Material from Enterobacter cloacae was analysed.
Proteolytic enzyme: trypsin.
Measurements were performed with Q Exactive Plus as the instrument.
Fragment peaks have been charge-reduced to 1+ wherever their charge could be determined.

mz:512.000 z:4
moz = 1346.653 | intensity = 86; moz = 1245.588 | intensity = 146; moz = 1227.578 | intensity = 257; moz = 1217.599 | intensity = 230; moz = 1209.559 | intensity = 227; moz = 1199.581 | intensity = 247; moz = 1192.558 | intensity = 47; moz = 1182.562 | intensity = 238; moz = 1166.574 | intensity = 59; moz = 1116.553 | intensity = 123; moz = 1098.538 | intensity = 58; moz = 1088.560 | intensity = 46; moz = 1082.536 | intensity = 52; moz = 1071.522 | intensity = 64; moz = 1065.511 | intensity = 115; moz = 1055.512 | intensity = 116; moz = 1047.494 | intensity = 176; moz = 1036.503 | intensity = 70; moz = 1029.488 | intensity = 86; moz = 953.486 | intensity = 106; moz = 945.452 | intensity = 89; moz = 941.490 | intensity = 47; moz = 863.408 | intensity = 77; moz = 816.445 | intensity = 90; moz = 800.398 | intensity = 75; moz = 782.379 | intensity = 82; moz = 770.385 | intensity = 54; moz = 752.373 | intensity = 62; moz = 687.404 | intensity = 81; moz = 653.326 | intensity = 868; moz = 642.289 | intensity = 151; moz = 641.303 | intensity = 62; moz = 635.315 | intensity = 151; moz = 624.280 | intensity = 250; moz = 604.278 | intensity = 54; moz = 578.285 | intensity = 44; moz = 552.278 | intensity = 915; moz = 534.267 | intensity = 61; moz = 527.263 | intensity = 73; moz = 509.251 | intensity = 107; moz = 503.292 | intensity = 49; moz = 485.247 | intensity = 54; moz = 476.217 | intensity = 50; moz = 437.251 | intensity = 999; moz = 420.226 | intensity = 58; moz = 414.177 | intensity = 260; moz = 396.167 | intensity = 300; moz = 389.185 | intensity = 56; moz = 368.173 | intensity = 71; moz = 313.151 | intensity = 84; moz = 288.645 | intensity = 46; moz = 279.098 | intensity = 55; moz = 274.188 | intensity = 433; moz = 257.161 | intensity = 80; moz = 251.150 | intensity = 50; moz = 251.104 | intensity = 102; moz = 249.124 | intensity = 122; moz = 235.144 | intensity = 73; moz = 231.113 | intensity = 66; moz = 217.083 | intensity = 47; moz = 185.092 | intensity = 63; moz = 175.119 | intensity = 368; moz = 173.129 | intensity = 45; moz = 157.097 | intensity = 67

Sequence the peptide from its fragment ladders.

Given a precursor m/z of 512.000 and a charge of 4+, the neutral mass equals 2043.971 Da.

y ladder, read from the C-terminal end, beginning with water plus a proton (19.018):
y1 175.119: +156.101 = R
y2 274.188: +99.069 = V
y3 437.251: +163.063 = Y
y4 552.278: +115.027 = D
y5 653.326: +101.048 = T
y6 800.398: +147.072 = F
The last y ion falls 1244.58 short of MH+, which corresponds to a gap, left open

The b-ion series, read from the N-terminus, with a start of 1.007 (one proton):
b 414.177: +413.170 = a gap, left open
b 527.263: +113.086 = L/I
b 642.289: +115.026 = D
b 770.385: +128.096 = K
b 1082.536: +312.151 = a gap, left open
b 1245.588: +163.052 = Y

Reading, N- to C-terminus: [gap 413.170]LDK[gap 312.151]YFTDYVR (unresolved stretches are given as masses). Read L as L or I.

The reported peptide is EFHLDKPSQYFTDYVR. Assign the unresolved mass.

EFH accounts for the 413.170 gap (calc. 413.170).
PSQ accounts for the 312.151 gap (calc. 312.143).
Calculated mass 2043.969 Da; observed 2043.971 Da.

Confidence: secure, 99%
Peak annotations: 157.097 int. PS-CO, 175.119 y1, 185.092 int. PS, 217.083 int. TD, 249.124 a2, 251.104 int. DY-CO, 251.150 int. HL, 257.161 y2-NH3, 274.188 y2, 279.098 int. DY, 313.151 int. PSQ, 396.167 b3-H2O, 414.177 b3, 420.226 y3-NH3, 437.251 y3, 476.217 int. PSQY, 509.251 b4-H2O, 527.263 b4, 534.267 y4-H2O, 552.278 y4, 624.280 b5-H2O, 635.315 y5-H2O, 642.289 b5, 653.326 y5, 752.373 b6-H2O, 770.385 b6, 782.379 y6-H2O, 800.398 y6, 945.452 y7-H2O, 1065.511 b9-NH3, 1082.536 b9, 1217.599 a10, 1227.578 b10-H2O, 1245.588 b10